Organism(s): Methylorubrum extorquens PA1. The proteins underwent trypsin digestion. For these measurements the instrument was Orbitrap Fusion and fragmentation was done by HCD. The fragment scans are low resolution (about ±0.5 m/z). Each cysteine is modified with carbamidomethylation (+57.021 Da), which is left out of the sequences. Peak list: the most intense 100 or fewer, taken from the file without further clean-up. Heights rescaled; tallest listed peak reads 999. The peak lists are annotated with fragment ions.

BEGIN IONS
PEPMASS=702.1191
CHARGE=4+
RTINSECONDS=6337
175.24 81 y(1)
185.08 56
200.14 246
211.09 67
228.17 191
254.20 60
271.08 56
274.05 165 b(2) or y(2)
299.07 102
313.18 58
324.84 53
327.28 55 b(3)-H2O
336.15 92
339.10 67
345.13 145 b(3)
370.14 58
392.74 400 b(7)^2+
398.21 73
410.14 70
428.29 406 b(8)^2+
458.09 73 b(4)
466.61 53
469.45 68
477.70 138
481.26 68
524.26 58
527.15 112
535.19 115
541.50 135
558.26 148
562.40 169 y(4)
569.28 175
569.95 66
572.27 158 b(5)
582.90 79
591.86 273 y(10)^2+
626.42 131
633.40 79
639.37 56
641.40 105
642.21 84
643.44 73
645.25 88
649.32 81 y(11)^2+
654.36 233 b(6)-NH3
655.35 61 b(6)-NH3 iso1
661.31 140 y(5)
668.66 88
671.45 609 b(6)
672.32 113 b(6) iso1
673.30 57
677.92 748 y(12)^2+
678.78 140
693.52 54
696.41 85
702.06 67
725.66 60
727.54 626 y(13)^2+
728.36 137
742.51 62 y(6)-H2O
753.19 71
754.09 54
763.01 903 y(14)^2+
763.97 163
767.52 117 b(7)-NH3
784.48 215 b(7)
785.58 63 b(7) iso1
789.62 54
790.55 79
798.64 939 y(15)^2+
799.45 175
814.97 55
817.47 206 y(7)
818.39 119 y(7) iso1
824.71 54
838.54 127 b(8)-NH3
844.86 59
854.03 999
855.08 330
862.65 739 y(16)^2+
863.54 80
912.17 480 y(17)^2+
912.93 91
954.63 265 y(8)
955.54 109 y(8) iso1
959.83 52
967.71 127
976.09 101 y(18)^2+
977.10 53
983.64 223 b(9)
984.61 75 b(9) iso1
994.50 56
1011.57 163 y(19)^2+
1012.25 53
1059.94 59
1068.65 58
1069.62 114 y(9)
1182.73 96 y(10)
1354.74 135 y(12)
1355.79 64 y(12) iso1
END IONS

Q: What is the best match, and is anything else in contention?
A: {"LCALNVLAQVQAAVGDLDHGVVQCVR": "99%"}

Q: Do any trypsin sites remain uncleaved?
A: Zero.